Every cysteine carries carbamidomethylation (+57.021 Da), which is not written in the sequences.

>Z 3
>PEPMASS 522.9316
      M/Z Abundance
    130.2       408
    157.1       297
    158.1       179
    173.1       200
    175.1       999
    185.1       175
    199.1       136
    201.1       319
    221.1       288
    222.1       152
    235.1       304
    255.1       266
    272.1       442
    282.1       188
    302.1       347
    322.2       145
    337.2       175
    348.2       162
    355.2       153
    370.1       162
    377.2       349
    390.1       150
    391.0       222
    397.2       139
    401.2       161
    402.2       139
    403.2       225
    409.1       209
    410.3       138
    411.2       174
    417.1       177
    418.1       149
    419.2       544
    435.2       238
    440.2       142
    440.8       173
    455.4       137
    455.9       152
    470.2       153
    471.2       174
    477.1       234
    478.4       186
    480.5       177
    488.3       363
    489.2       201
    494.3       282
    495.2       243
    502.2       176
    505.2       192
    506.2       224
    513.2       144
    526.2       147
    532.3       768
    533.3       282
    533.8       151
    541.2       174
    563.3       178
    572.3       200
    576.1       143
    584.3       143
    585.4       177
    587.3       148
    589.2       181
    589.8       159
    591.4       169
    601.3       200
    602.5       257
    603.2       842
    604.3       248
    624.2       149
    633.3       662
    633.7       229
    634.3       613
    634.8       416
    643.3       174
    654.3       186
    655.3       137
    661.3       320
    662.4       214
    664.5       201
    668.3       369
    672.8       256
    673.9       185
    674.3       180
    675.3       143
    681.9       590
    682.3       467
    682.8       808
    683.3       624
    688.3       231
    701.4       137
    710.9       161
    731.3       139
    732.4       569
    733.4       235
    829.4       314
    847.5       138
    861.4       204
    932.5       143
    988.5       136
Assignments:
175.1	y1
272.1	y2
419.2	y3
532.3	y4
661.3	y5
732.4	y6
861.4	y7
932.5	y8
624.2	y11++
435.2	b4
157.1	y1-H2O
255.1	y2-NH3
401.2	y3-H2O
643.3	y5-H2O
302.1	b3-H2O
417.1	b4-H2O
221.1	a2
533.3	y4 isotope
Potential peptides: {"TFADSLAEAELFPR": "near certain, 99%"}
Modifications: none; Elemental formula: C71H107N17O23; Explained intensity: 25%; Bonds covered: 10 of 13; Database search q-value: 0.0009; Protein: Transcription-repair-coupling factor (mfd, Q114Y2); Organism: Trichodesmium erythraeum

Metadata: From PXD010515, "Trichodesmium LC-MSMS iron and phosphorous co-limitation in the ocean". The sample was taken from Trichodesmium erythraeum IMS101. Recorded for this sample: strain: IMS101. Digestion protease: trypsin. Instrument for these spectra: Orbitrap Fusion. Fragments were measured at unit resolution, so match them within 0.5 m/z.